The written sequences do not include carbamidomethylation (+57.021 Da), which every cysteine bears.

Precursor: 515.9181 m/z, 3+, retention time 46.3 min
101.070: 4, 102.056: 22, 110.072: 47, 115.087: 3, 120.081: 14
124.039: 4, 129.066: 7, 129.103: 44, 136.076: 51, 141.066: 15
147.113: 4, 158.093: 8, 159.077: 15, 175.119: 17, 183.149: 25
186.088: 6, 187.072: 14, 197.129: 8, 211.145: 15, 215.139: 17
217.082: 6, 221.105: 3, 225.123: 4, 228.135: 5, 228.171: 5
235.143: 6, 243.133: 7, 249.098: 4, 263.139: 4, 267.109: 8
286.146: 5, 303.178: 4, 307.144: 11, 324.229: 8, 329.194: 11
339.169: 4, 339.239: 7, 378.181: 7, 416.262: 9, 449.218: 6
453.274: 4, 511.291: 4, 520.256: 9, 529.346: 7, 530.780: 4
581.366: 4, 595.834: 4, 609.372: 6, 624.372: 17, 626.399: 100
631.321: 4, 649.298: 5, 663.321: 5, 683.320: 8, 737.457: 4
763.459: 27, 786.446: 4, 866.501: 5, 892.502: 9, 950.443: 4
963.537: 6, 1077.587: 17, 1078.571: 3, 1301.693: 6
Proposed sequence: VYSEVFGTGNYPGR 90%
Chemical formula: C70H100N18O22 | Theoretical neutral mass: 1544.7260 Da | Mass error: +4.2 ppm | Protein match: Uncharacterized protein (HMPREF9195_02206, A0AA87NK78) | Neutral mass: 1544.732 Da | Order taken from the database: V1-Y2, S3-T8, G9-Y11, P12-G13
What each peak is:
136.08  imm Y
102.06  imm E
175.12  y1
120.08  imm F
329.19  y3
158.09  y1-NH3
235.14  a2
663.32  y6
950.44  y9-H2O
263.14  b2
Another precursor seems to contribute: GEVKPILEINAEHPILQR, 4+, precursor 514.80. Ions: b2 187.07, y2 303.18, y3 416.26, b5 511.29, y4 529.35, b6 624.37, y5 626.40, b7 737.46, y6 763.46, b8 866.50, y7 892.50, y8 963.54, y9 1077.59

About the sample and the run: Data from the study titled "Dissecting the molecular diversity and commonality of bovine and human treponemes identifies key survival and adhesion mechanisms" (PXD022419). Recorded for this sample: material: cell pellet. The protease here was trypsin. Data were collected on Q Exactive.